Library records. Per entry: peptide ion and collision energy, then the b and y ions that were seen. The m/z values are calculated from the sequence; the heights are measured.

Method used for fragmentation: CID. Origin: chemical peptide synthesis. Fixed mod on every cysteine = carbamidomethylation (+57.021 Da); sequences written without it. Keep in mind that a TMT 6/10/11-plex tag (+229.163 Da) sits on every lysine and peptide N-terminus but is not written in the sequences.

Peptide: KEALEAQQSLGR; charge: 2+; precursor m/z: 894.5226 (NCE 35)
[
1613.926 / 27 = b11
1556.905 / 4 = b10
1443.821 / 6 = b9
1356.789 / 12 = b8
1228.730 / 20 = b7
1201.617 / 49 = y11
1100.672 / 18 = b6
1072.575 / 54 = y10
1029.635 / 75 = b5
1001.537 / 27 = y9
900.592 / 19 = b4
888.453 / 7 = y8
807.467 / 25 = b11^2
787.508 / 31 = b3
778.956 / 10 = b10^2
759.411 / 100 = y7
722.414 / 43 = b9^2
716.471 / 47 = b2
688.374 / 20 = y6
678.898 / 25 = b8^2
614.869 / 18 = b7^2
601.312 / 4 = y11^2
587.428 / 44 = b1
560.315 / 10 = y5
550.839 / 8 = b6^2
501.272 / 2 = y9^2
432.257 / 8 = y4
345.224 / 4 = y3
]

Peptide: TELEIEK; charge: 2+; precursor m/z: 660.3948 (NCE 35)
[
989.572 / 40 = y6
944.514 / 60 = b6
860.529 / 86 = y5
815.471 / 47 = b5
747.445 / 55 = y4
702.387 / 89 = b4
618.402 / 97 = y3
573.345 / 54 = b3
505.318 / 55 = y2
495.289 / 7 = y6^2
460.260 / 100 = b2
430.768 / 5 = y5^2
376.276 / 65 = y1
331.218 / 27 = b1
]

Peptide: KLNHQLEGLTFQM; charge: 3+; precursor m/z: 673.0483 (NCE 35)
[
934.543 / 26 = b12^2
870.514 / 74 = b11^2
796.980 / 87 = b10^2
746.456 / 97 = b9^2
689.914 / 8 = b8^2
661.403 / 24 = b7^2
659.316 / 3 = y11^2
639.317 / 3 = y5
596.882 / 11 = b6^2
540.340 / 5 = b5^2
526.233 / 100 = y4
476.311 / 3 = b4^2
425.185 / 5 = y3
407.781 / 8 = b3^2
278.117 / 8 = y2
]

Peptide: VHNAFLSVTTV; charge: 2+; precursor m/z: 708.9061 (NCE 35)
[
1198.678 / 19 = b9
1097.630 / 87 = b8
998.562 / 19 = b7
911.530 / 58 = b6
837.472 / 3 = y8
798.446 / 26 = b5
766.435 / 10 = y7
651.378 / 32 = b4
650.367 / 58 = b10^2
619.366 / 42 = y6
599.843 / 100 = b9^2
580.340 / 10 = b3
549.319 / 65 = b8^2
506.282 / 48 = y5
499.785 / 61 = b7^2
466.298 / 6 = b2
456.269 / 68 = b6^2
399.727 / 26 = b5^2
329.239 / 3 = b1
320.182 / 13 = y3
219.134 / 3 = y2
]